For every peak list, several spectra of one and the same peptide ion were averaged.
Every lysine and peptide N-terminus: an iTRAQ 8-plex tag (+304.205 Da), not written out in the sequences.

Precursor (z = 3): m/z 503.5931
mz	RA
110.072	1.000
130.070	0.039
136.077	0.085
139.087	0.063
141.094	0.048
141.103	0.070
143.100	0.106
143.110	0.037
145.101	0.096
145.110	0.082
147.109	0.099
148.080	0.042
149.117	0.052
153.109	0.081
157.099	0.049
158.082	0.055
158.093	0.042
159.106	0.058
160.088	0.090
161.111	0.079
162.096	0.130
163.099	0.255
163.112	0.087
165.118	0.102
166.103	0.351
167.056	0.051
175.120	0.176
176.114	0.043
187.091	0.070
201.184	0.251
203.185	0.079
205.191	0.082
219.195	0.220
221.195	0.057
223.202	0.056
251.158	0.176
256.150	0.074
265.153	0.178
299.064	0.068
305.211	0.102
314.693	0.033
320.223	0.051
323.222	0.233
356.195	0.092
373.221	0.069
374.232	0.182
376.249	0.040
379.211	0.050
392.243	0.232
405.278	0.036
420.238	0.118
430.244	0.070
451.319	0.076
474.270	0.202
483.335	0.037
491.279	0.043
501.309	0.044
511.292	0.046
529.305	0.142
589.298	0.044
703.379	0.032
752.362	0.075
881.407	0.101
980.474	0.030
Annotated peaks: {"175.120": "y1 +R", "373.221": "y3 +PT", "474.270": "y4 +T", "589.298": "y5 +D", "752.362": "y6 +Y", "881.407": "y7 +E", "980.474": "y8 +V", "392.243": "b1 +S", "529.305": "b2 +H", "314.693": "b3^2+ +V", "379.211": "b4^2+ +E", "158.093": "y1-NH3", "356.195": "y3-NH3", "511.292": "b2-H2O", "256.150": "b2-H2O^2+", "501.309": "a2", "110.072": "imm(H)", "136.077": "imm(Y)", "305.211": "whole tag"}
Proposed sequence: SHVEYDTPTR (confidence 99%)
PTMs: only the fixed ones; Bonds covered: 8 of 9; Order taken from the database: P8-T9

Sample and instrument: Species: Escherichia coli. The fragments were produced by HCD.